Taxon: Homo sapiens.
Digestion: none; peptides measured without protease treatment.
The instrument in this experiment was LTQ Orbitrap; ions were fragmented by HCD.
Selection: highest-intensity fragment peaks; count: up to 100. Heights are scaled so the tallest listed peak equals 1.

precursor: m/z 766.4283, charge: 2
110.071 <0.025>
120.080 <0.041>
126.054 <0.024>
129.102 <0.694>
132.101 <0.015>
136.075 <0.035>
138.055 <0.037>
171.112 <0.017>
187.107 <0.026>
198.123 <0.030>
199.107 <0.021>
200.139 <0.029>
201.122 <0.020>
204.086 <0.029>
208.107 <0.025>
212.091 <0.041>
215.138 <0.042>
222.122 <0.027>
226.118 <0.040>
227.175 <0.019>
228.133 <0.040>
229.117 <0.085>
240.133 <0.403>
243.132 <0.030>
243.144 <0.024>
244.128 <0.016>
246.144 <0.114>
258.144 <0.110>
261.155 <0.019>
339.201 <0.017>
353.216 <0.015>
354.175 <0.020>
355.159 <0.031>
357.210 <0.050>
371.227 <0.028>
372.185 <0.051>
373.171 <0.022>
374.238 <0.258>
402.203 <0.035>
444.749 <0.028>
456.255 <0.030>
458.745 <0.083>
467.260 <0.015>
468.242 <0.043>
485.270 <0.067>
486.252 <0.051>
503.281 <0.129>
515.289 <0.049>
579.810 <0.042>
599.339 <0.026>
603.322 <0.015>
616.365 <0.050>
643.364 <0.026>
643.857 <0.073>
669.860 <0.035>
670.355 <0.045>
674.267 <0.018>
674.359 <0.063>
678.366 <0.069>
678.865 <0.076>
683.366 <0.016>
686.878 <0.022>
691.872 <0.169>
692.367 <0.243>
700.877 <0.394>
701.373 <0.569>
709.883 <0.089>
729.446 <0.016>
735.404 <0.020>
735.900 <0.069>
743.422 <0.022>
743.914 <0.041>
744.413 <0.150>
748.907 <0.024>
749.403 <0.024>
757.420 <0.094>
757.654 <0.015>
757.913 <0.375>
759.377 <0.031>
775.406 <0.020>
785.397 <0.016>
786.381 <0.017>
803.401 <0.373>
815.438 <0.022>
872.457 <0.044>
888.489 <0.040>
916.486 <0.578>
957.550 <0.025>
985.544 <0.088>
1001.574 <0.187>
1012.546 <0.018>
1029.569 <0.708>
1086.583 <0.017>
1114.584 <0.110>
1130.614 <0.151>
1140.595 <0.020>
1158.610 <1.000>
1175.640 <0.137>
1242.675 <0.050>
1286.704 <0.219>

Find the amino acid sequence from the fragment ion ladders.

Converting the precursor at m/z 766.4283 (2+) to neutral mass gives 1530.842 Da.

The y series is read from the C-terminus and starts from water plus a proton (19.018):
y1 132.101: +113.083 = L/I
y2 246.144: +114.043 = N
y3 374.238: +128.094 = K
y4 503.281: +129.043 = E
y5 616.365: +113.084 = L/I
y6 729.446: +113.081 = L/I
Whole peptide (MH+) minus the last y ion: 802.40 = residues not identified by this step

b ions read from the N-terminal end; the starting point is a proton (1.007):
b2 199.107: +198.100 = a gap that fits P + T (order open)
b4 456.255: +257.148 = a gap that fits E + K, or R + T (order open)
b5 603.322: +147.067 = F
b6 674.359: +71.037 = A
b7 803.401: +129.042 = E
b8 916.486: +113.085 = L/I
b9 1029.569: +113.083 = L/I
b10 1158.610: +129.041 = E
b11 1286.704: +128.094 = K
MH+ minus water minus the last b ion: 227.13 = a gap that fits A + R, or L/I + N, or Q + V (order open)

Combined: <198.100><257.148>FAELLEKNL. These steps give only the mass of each gap. Leu and Ile weigh the same, so both are written L.

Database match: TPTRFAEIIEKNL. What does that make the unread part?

TP weighs 198.100, for the gap of 198.100.
TR weighs 257.149, for the gap of 257.148.
Total: 1530.841 Da calculated, 1530.842 Da from the precursor.

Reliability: confident, 99%
Peaks accounted for: y1 (132.101); y2 (246.144); y3 (374.238); y4 (503.281); y5 (616.365); y6 (729.446); b2 (199.107); b4 (456.255); b5 (603.322); b6 (674.359); b7 (803.401); b7^2 (402.203); b8 (916.486); b8^2 (458.745); b9 (1029.569); b9^2 (515.289); b10 (1158.610); b10^2 (579.810); b11 (1286.704); b11^2 (643.857); b12^2 (700.877); y2-H2O (228.133); y2-NH3 (229.117); y3-NH3 (357.210); y4-H2O (485.270); y4-NH3 (486.252); y5-NH3 (599.339); b7-H2O (785.397); b7-NH3 (786.381); b9-NH3 (1012.546); b10-H2O (1140.595); b12-H2O^2 (691.872); b12-NH3^2 (692.367); a2 (171.112); a7 (775.406); a8 (888.489); a9 (1001.574); a10 (1130.614); p-H2O^2 (757.420); p-NH3^2 (757.913); int. EI-CO (215.138); int. II (227.175); int. EK-H2O (240.133); int. EI (243.132); int. KN (243.144); int. EK (258.144); int. IEK-H2O (353.216); int. EKN-H2O (354.175); int. IEK (371.227); int. EKN (372.185); imm F (120.080); b12^2 iso1 (701.373)